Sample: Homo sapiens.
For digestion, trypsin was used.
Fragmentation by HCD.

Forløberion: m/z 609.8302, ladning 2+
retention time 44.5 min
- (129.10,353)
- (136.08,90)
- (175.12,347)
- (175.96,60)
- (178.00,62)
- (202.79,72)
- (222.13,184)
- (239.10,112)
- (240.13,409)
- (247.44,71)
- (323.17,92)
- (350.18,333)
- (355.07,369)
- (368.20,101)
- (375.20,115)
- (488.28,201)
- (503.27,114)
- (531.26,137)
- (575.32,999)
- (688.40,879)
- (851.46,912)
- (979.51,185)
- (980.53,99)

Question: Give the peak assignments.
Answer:
mz,ion
136.08,imm Y
175.12,y1
222.13,b2-H2O
240.13,b2
350.18,b3-H2O
368.20,b3
375.20,y3
488.28,y4
531.26,b4
575.32,y5
688.40,y6
851.46,y7
979.51,y8

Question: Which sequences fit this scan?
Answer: (pyro)-QKQYLSIAER - 0.99

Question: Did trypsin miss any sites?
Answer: After K2; 1 in total.

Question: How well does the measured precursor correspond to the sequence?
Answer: The m/z should be 609.8275 in theory, so the error is +4.4 ppm.

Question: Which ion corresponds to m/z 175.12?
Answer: Ion y1 is the peak at m/z 175.12: the last residue (R), charge 1+.

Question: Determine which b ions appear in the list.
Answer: b2, b3 and b4.